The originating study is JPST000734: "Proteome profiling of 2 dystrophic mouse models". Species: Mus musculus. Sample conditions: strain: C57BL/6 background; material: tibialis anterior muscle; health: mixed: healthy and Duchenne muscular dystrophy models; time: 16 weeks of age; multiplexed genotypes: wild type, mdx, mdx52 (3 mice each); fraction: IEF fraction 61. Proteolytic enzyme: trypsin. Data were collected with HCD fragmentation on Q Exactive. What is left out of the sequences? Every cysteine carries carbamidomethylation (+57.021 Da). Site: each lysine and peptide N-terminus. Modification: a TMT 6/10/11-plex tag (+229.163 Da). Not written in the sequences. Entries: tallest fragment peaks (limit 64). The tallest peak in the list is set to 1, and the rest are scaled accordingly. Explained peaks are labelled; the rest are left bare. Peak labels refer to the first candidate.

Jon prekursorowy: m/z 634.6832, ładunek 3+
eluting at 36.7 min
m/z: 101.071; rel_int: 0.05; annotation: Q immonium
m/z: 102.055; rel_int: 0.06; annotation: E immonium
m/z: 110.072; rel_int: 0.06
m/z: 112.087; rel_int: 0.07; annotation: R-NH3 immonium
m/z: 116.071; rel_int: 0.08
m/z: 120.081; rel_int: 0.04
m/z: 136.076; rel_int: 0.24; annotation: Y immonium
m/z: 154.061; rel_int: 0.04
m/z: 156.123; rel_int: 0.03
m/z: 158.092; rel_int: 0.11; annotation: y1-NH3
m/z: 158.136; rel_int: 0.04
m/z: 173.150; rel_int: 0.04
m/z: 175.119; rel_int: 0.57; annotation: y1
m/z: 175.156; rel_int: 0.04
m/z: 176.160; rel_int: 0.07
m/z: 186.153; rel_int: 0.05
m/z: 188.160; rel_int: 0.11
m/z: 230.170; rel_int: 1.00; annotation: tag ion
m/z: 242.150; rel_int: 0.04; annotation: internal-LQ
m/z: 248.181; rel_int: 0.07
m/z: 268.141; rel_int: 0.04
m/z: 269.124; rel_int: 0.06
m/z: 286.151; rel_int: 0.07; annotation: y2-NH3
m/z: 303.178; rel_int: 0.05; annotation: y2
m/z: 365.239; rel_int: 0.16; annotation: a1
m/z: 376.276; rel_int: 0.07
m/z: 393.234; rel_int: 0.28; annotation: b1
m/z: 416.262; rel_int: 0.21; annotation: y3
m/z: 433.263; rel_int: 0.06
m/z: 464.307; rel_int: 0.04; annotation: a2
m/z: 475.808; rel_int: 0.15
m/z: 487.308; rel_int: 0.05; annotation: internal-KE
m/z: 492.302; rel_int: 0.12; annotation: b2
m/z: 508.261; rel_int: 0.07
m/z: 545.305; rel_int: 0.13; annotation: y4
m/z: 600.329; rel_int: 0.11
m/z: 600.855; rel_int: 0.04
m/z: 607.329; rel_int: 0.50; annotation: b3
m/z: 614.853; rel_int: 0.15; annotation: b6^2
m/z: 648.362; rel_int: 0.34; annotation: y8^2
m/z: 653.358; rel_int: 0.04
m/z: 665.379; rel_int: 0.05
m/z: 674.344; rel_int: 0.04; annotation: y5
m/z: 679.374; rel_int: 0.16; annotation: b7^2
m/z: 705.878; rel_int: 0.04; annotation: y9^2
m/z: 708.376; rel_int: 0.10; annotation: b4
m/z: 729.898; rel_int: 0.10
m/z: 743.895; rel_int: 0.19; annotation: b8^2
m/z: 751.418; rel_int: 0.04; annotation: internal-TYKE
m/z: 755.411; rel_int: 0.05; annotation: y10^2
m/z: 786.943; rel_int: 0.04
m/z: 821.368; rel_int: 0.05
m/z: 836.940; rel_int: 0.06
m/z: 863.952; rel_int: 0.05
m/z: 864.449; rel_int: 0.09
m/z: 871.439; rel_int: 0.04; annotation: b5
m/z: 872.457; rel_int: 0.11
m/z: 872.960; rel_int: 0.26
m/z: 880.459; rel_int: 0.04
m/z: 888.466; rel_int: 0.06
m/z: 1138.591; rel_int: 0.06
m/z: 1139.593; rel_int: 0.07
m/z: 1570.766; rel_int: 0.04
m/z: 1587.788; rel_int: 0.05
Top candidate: YVDTYKEELQR
Match confidence: 0.99
PTMs: only the fixed ones
Formula: C80[13C]8H138N18[15N]2O26
Theoretical neutral mass: 1901.0300 Da
Error: -1.2 ppm
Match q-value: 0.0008
Order taken from the database: none